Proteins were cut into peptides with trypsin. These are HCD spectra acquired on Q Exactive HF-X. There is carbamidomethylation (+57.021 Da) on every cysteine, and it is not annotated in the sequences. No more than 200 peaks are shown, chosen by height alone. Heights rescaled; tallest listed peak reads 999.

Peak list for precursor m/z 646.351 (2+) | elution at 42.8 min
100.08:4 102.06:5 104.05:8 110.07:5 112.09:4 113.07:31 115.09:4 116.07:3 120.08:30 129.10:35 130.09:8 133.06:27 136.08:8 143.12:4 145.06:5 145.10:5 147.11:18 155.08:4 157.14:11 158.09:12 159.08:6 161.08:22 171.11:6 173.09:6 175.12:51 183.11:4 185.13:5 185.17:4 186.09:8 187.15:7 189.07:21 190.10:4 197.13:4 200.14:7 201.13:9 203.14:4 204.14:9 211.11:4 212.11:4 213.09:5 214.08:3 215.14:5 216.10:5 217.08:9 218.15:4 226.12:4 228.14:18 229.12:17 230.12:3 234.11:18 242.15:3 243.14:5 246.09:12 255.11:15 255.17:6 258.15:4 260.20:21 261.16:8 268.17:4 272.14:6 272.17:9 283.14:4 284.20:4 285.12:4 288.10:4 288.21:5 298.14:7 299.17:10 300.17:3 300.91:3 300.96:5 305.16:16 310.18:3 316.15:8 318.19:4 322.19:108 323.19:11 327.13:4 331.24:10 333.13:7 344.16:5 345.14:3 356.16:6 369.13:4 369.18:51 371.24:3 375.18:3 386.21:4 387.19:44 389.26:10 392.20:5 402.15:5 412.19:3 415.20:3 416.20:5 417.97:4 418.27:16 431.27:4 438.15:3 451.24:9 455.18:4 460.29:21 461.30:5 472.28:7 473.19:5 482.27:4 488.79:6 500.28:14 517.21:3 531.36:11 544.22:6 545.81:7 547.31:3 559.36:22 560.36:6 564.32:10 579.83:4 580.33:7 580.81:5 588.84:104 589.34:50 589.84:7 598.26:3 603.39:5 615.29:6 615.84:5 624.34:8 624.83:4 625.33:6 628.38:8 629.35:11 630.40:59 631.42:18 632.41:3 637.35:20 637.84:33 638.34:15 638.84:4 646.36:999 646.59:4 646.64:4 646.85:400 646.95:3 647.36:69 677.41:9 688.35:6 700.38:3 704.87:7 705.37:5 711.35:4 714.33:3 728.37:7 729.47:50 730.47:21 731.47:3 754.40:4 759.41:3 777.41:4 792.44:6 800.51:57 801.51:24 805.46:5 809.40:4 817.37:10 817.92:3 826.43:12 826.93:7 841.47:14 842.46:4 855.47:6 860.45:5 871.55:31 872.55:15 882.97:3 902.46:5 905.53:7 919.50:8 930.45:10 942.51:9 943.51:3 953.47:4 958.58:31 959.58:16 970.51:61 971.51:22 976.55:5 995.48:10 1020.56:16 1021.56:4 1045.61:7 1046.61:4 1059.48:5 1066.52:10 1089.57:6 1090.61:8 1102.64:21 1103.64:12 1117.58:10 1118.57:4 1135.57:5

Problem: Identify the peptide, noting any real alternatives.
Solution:
1. DRTNQLLEFR: 99%

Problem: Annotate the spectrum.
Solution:
- 322.19: y2
- 588.84: y9++
- 970.51: b8
- 175.12: y1
- 589.34: y9++ M+1
- 637.84: parent-NH3++
- 120.08: imm. F
- 971.51: b8 M+1
- 637.35: parent-H2O++
- 1020.56: y8
- 305.16: y2-NH3
- 638.34: parent-NH3++ M+1
- 255.11: b2-NH3
- 841.47: b7
- 158.09: y1-NH3
- 323.19: y2 M+1
- 1117.58: b9
- 564.32: y4
- 942.51: a8
- 451.24: y3
- 677.41: y5
- 919.50: y7
- 580.33: y9-NH3++
- 589.84: y9++ M+2
- 728.37: b6
- 615.29: b5
- 272.14: b2
- 356.16: b3-NH3
- 344.16: int. TNQ
- 805.46: y6
- 102.06: imm. E
- 112.09: imm. R-NH3
- 1021.56: y8 M+1
- 579.83: y9-H2O++
- 842.46: b7 M+1
- 953.47: b8-NH3
- 711.35: b6-NH3
- 598.26: b5-NH3
- 943.51: a8 M+1
- 700.38: a6
Likely co-fragmented peptide: GMGSSAAVAVATIR (2+), giving b2 189.07, b3 246.09, y2 288.21, b4 333.13, y3 389.26, y4 460.29, y5 559.36, y6 630.40, y7 729.47, y8 800.51, y9 871.55, y10 958.58, y11 1045.61, y12 1102.64